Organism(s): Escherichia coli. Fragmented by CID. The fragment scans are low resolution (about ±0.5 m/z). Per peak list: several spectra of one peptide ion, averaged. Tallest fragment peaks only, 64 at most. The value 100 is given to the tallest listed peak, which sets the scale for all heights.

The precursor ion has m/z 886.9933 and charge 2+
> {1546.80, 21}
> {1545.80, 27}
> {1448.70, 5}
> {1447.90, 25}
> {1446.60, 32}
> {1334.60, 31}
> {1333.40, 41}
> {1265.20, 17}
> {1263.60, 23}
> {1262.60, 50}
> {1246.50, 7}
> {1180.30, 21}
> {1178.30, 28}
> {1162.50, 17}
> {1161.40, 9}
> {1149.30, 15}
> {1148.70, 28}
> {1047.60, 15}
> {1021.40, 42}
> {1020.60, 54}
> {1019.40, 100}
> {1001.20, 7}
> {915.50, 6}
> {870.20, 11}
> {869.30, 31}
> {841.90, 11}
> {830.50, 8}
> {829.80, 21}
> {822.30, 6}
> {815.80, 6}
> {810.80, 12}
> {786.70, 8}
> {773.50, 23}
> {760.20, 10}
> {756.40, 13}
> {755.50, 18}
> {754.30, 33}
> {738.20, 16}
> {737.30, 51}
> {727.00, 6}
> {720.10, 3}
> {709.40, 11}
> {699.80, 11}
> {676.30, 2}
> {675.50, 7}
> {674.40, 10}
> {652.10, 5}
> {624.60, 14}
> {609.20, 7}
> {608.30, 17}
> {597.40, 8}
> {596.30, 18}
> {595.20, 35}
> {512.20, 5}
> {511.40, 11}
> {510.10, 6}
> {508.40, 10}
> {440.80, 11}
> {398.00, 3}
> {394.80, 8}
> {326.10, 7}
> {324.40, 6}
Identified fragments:
ion	m/z
y4	508.40
y9^2	510.10
b5	511.40
b5 isotope	512.20
y5	595.20
y5 isotope	596.30
b6-17	608.30
b6-17 isotope	609.20
b7-17	737.30
b7-17 isotope	738.20
b7	754.30
y14^2	773.50
y9	1019.40
y9 isotope	1020.60
y10	1148.70
b11-17	1161.40
b11	1178.30
y11	1262.60
y11 isotope	1263.60
y12	1333.40
y12 isotope	1334.60
y13	1446.60
y14	1545.80
y14 isotope	1546.80
Proposed peptide: VQVIANEPDLVSFLTK
Probability correct: 99%
Formula: C81H133N19O25 | Theoretical neutral mass: 1771.9720 Da | Share of listed intensity explained: 60% | Backbone bonds with an ion: 8 of 15 | Residues the ladder does not order: V1-Q2, P8-V11, F13-K16